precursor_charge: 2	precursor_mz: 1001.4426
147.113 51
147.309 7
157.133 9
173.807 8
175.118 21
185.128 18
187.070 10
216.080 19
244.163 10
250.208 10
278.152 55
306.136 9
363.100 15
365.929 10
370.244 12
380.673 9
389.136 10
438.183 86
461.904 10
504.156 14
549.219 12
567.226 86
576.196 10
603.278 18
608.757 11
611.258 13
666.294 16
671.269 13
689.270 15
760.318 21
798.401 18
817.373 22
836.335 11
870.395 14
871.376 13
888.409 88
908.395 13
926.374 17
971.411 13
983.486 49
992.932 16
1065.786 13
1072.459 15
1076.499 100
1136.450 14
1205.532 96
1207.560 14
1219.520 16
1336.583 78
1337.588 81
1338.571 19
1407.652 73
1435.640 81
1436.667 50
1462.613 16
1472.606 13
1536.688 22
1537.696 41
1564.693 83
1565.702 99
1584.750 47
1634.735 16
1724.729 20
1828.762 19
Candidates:
1. LAEQAERYDEMVEC[Carbamidomethyl]MK, 99%
Calculated monoisotopic mass: 2000.8642 Da
Bonds covered: 9 of 15
Protein: 14-3-3 protein epsilon (MEDL_53474, A0A8S3UF93)
Organism: Mytilus edulis
Order not fixed by the main ion series: L1-A2, E3-R7, Y8-D9
Explained peaks: 147.113 is y1 | 278.152 is y2 | 438.183 is y3 | 567.226 is y4 | 666.294 is y5 | 926.374 is y7 | 185.128 is b2 | 798.401 is b7 | 1076.499 is b9 | 1205.532 is b10 | 603.278 is b10++ | 1336.583 is b11 | 1435.640 is b12 | 1564.693 is b13 | 1724.729 is b14 | 549.219 is y4-H2O | 836.335 is y13-NH3++ | 157.133 is a2 | 1407.652 is a12 | 1536.688 is a13 | 992.932 is prec-NH3++ | 1337.588 is b11 isotope | 1537.696 is a13 isotope | 1565.702 is b13 isotope

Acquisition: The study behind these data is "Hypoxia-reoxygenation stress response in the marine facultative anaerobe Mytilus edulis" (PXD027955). Organism of origin: Mytilus edulis. Recorded for this sample: material: digestive gland mitochondria; extract: phosphoprotein enrichment; treatment: hypoxia-reoxygenation (10 min anoxia, 15 min reoxygenation). Digest: trypsin. Acquired on Q Exactive.